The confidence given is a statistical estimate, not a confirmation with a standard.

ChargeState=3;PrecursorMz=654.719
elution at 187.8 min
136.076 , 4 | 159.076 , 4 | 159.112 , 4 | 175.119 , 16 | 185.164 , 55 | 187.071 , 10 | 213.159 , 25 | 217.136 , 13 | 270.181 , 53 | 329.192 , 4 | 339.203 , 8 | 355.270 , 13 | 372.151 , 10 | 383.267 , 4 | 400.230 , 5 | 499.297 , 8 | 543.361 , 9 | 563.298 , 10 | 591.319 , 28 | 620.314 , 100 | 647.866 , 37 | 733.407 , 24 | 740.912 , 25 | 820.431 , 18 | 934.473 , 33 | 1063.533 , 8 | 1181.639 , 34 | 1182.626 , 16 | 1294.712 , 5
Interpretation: LVGLVSVLGSGNSHVAILAR [90%]
PTMs: none
Formula: C87H152N26O25
Calculated monoisotopic mass: 1961.1422 Da
Explained intensity: 52%
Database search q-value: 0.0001
Taxon: Pseudomonas putida
Peak identities: y1 at 175.12; y5 at 543.36; y12 at 1181.64; y12 2+ at 591.32; y13 at 1294.71; y13 2+ at 647.87; y15 2+ at 740.91; b2 at 213.16; b3 at 270.18; b4 at 383.27; a2 at 185.16; a4 at 355.27

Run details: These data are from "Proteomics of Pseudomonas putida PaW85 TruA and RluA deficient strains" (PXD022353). Sample: Pseudomonas putida KT2440. The digest was prepared with trypsin. Acquisition was done on LTQ Orbitrap XL.